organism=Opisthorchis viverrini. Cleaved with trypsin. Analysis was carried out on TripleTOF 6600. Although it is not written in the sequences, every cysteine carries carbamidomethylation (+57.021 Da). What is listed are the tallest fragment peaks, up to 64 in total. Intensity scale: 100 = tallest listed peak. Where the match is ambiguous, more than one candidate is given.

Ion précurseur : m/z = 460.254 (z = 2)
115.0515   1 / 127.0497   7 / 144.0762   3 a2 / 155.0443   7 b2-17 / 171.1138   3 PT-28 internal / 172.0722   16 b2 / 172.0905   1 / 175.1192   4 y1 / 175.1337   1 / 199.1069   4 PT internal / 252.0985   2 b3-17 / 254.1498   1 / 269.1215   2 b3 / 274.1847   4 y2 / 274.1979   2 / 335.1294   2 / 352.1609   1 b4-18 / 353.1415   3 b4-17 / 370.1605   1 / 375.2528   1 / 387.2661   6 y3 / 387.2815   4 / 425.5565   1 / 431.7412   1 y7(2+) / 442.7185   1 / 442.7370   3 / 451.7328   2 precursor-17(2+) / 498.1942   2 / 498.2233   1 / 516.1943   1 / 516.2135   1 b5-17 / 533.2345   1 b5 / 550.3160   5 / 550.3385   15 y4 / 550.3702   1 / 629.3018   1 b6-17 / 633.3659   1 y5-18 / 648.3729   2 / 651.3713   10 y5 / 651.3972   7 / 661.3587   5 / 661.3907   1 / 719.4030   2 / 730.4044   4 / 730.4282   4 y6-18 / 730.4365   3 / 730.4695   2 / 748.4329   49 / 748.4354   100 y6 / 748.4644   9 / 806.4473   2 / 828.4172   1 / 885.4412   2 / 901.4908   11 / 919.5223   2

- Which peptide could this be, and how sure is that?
  GNPTYLVR
Probability: 99%

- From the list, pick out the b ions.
  b2, b3 and b5.

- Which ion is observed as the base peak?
  You are looking at y6 at m/z 748.4354, which corresponds to the last 6 residues (PTYLVR), charge 1+.